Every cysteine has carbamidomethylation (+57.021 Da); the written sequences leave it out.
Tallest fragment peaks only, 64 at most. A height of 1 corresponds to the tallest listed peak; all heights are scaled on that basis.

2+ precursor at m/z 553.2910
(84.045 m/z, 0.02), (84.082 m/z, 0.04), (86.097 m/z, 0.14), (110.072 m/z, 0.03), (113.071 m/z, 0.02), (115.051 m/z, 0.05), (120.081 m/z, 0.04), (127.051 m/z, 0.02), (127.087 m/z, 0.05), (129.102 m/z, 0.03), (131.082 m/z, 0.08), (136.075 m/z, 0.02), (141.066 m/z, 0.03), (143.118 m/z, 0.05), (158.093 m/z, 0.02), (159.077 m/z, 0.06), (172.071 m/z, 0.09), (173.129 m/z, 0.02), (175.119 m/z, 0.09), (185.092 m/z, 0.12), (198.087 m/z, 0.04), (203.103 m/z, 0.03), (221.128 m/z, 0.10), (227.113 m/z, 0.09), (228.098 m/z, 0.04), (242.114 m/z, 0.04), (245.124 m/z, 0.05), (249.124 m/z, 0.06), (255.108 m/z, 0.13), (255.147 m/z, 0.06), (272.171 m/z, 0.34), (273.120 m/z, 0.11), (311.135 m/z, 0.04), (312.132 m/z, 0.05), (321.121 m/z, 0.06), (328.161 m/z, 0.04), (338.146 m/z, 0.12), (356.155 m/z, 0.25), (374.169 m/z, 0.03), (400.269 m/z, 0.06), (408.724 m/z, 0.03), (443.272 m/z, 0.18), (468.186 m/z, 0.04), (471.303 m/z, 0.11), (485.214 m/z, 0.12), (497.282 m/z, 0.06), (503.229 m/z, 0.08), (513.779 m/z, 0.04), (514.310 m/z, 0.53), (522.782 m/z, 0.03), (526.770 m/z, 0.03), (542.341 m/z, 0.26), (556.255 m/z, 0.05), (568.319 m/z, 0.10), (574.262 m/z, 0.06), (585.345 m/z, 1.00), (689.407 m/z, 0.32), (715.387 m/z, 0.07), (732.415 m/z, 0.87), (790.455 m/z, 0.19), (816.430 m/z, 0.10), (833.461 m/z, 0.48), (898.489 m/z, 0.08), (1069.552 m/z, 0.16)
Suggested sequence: GGGTTFAAK(carb)PR
Reliability: 0.90
PTMs: carbamylation on K9
Theoretical neutral mass: 1104.5676 Da
Explained intensity: 68%
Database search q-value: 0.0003
From protein: Large ribosomal subunit protein uL4 (rplD, Q9HWD6)
Species: Pseudomonas aeruginosa
Stretches of unproven order: none
Fragment matches:
115.05,b2
120.08,Imm-F
131.08,int. GT-CO
141.07,int. GT-H2O
158.09,y1-NH3
159.08,int. GT
172.07,b3
175.12,y1
185.09,int. TT-H2O
203.10,int. TT
221.13,int. TF-CO
245.12,a4
249.12,int. TF
255.11,b4-H2O
255.15,y2-NH3
272.17,y2
273.12,b4
356.16,b5-H2O
374.17,b5
408.72,y7-NH3 2+
443.27,y3
497.28,y4-NH3
503.23,b6-H2O
514.31,y4
568.32,y5-NH3
574.26,b7-H2O
585.35,y5
715.39,y6-NH3
732.42,y6
816.43,y7-NH3
833.46,y7

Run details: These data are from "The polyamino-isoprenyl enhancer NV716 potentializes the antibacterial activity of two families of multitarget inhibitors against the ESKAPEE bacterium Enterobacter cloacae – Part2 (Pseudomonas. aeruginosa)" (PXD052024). Species of origin: Pseudomonas aeruginosa BWHPSA046. Sample conditions: strain: PAO1; material: total cell lysate; extract: streptavidin enrichment of desthiobiotin-clicked proteins. Proteins were digested with trypsin. Instrument for these spectra: Q Exactive Plus. The software merged each recognised isotope cluster into one peak at charge 1.